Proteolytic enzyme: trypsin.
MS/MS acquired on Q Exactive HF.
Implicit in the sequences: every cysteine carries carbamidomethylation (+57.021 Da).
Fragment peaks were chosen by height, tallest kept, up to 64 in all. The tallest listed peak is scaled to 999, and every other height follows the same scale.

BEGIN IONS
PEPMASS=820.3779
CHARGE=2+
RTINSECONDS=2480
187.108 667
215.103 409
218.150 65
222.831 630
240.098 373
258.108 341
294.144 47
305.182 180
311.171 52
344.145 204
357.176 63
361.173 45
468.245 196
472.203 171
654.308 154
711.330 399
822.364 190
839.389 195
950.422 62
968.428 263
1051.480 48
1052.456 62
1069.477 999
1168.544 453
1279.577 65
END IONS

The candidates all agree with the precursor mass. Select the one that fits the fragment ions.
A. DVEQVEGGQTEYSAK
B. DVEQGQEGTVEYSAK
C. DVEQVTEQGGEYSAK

C, namely DVEQVTEQGGEYSAK. Matched b and y ions per candidate: 8 for A, 7 for B and 12 for C.

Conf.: 0.99
Fragment annotation:
ion	m/z
y2	218.150
y3	305.182
y4	468.245
y6	654.308
y7	711.330
y8	839.389
y9	968.428
y10	1069.477
y11	1168.544
b2	215.103
b3	344.145
b4	472.203
y8-NH3	822.364
y9-H2O	950.422
y10-NH3	1052.456
y12-NH3	1279.577
a2	187.108
int. EQ-H2O	240.098
int. EQ	258.108
int. VEQ	357.176